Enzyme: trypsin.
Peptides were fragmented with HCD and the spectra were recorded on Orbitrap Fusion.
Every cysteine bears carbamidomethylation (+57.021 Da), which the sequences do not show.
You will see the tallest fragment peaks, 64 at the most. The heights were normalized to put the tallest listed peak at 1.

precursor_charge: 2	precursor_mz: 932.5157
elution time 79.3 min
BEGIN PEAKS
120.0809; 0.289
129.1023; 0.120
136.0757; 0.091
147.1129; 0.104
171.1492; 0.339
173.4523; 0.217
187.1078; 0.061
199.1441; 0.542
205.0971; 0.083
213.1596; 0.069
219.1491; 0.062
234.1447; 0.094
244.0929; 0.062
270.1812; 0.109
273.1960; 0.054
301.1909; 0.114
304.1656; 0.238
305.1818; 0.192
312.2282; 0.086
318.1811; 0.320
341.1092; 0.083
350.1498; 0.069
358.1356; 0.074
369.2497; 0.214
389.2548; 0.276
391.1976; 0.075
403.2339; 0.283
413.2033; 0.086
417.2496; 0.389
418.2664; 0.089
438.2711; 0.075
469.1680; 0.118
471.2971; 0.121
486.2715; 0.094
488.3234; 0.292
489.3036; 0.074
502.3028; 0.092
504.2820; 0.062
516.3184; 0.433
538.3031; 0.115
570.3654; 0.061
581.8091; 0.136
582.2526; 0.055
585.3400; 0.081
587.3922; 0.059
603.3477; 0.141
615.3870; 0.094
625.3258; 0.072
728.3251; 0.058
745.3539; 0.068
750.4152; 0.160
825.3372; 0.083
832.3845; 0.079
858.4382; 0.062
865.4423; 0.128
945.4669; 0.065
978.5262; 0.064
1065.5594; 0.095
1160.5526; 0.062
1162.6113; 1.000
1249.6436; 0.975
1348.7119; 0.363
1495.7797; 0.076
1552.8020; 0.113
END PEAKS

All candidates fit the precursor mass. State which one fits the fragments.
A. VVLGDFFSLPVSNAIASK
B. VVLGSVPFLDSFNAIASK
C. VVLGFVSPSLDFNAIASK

Chosen: C (VVLGFVSPSLDFNAIASK).

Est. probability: 99%
Fragment annotation: 120.0809 F immonium, 129.1023 y1-H2O+, 147.1129 y1+, 171.1492 a2+, 187.1078 internal-VS, 199.1441 b2+, 205.0971 internal-GF, 213.1596 internal-VL, 234.1447 y2+, 270.1812 internal-VLG, 304.1656 internal-GFV, 305.1818 y3+, 312.2282 b3+, 318.1811 internal-LGF, 369.2497 b4+, 391.1976 internal-GFVS, 413.2033 internal-PSLD, 417.2496 internal-VLGF, 418.2664 y4+, 471.2971 y5-H2O+, 488.3234 a5+, 489.3036 y5+, 516.3184 b5+, 581.8091 y11++, 585.3400 y6-H2O+, 587.3922 a6+, 603.3477 y6+, 615.3870 b6+, 625.3258 y12++, 750.4152 y7+, 865.4423 y8+, 978.5262 y9+, 1065.5594 y10+, 1162.6113 y11+, 1249.6436 y12+, 1348.7119 y13+, 1495.7797 y14+, 1552.8020 y15+